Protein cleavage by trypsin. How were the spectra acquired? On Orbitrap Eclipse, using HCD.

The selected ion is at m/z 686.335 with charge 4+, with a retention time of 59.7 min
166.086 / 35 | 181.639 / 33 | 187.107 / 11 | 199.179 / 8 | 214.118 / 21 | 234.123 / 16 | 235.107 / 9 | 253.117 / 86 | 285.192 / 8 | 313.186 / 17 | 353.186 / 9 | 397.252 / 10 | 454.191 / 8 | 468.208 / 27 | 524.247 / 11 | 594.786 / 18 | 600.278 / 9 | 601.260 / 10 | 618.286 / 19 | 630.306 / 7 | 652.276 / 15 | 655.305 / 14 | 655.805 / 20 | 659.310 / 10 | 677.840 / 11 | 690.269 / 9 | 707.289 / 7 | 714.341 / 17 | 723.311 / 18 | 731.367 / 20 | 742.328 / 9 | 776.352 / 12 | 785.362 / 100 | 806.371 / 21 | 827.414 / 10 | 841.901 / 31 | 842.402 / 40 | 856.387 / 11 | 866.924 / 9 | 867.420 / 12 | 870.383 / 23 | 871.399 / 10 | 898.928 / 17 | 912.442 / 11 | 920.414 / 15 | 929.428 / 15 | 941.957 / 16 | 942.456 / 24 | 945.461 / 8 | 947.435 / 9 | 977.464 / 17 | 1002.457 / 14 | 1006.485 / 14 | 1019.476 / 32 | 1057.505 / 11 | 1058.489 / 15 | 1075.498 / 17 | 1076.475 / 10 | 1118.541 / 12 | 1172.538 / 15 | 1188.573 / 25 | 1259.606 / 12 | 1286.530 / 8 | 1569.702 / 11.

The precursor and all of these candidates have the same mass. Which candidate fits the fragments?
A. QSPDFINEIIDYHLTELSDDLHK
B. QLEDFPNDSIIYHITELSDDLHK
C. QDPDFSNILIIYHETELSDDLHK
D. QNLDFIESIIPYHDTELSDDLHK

Option D. Series b and y, matched ions: 4 for A, 4 for B, 5 for C and 14 for D.

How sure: 0.99
Matched peaks: 785.362 (y13^2) | 842.402 (b7-18) | 841.901 (y14^2) | 942.456 (y16^2 M+1) | 731.367 (b6) | 655.805 (y11^2 M+1) | 618.286 (b5) | 714.341 (y6) | 941.957 (y16^2) | 929.428 (b8-18) | 1172.538 (y10) | 1058.489 (b18^2) | 655.305 (y11^2) | 1006.485 (y17^2) | 776.352 (y13-18^2) | 1569.702 (y13) | 1057.505 (y9) | 397.252 (y3) | 601.260 (b5-17) | 827.414 (y7) | 947.435 (b8) | 600.278 (b5-18) | 454.191 (b4-17)